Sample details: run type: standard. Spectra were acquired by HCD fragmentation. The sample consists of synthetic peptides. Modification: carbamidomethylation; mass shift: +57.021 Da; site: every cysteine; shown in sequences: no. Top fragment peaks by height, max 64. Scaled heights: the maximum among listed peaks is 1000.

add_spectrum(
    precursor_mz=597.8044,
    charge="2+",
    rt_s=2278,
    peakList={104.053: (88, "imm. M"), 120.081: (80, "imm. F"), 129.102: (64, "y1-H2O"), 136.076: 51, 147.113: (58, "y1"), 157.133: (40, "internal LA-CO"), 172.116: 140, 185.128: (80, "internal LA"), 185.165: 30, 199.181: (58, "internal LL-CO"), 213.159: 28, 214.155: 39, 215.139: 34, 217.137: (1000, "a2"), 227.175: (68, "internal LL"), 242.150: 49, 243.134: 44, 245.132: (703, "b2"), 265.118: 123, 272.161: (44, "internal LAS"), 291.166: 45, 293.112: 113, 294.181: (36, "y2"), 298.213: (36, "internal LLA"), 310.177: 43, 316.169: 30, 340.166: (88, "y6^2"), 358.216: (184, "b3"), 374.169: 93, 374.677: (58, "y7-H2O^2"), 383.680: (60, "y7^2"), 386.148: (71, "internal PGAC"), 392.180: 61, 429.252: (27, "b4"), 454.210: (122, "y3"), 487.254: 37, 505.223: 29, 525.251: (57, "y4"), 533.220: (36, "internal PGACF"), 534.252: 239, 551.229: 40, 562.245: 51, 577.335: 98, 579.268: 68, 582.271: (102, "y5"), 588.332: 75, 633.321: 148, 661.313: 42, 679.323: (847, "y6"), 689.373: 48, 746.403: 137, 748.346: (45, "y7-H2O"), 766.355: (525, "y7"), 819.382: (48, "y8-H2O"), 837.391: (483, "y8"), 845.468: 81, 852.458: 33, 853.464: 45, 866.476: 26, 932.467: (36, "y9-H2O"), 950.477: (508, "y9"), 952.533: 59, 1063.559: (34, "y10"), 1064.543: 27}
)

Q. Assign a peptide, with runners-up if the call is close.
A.
- MLLASPGACFK (prob. 0.99)

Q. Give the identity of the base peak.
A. That's a2 at m/z 217.137, in other words the first 2 residues (ML), charge 1+, minus CO.

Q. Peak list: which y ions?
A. y1, y2, y3, y4, y5, y6, y7, y8, y9 and y10.